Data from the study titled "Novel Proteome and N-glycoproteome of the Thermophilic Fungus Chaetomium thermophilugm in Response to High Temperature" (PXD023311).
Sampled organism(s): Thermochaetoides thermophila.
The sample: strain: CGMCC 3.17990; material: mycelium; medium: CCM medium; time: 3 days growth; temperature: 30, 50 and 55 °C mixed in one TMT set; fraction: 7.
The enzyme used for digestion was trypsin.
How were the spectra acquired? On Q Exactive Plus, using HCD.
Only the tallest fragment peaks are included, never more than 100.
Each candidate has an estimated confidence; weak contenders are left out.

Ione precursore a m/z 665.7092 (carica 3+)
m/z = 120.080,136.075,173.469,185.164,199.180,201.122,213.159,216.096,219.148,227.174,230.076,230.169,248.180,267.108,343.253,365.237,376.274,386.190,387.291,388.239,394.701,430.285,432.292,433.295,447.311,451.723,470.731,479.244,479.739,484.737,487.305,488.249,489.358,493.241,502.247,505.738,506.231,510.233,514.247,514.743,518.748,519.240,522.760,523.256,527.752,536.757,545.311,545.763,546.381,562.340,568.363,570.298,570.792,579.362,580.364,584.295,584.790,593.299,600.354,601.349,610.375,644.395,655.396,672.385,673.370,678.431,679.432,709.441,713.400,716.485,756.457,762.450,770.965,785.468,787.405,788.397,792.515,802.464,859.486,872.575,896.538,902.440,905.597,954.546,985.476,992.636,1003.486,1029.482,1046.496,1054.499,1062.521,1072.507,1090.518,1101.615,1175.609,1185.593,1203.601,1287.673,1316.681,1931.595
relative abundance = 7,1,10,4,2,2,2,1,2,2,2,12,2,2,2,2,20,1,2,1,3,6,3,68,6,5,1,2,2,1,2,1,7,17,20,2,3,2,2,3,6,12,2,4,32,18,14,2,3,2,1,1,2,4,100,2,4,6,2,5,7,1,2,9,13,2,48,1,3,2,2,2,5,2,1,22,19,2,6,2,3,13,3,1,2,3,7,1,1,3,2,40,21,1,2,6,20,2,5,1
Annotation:
imm. F: 120.08
LV-28 internal: 185.16
LL-28 internal: 199.18
SL internal: 201.12
LV internal: 213.16
NT internal: 216.10
LL internal: 227.17
DN internal: 230.08
tag ion: 230.17
y1: 376.27
b2: 430.29
y2: 433.30
b3: 545.31
y3: 580.36
b4: 673.37
y4: 679.43
b5: 788.40
y5: 792.52
b6: 902.44
y6: 905.60
b7-18: 985.48
y7: 992.64
b7: 1003.49
a8: 1062.52
b8-18: 1072.51
b8: 1090.52
a9: 1175.61
b9-18: 1185.59
b9: 1203.60
b10: 1316.68
Interpretation: [TMT6plex]-SLDQDNTSLLVFGK[TMT6plex] (firm, 99%)
Mods: a TMT 6/10/11-plex tag on the N-terminus and a TMT 6/10/11-plex tag on K14
Protein's organism: Chaetomium thermophilum
Order not shown by the fragments: S1-L2
Likely also present: [TMT6plex]-IPQSFGIEADVYAK[TMT6plex], 3+, precursor 666.04. Ions: y2 447.31, b3 568.36, y3 610.38, b4 655.40, y4 709.44, b5 802.46, b6 859.49, b8 1101.62, b10 1287.67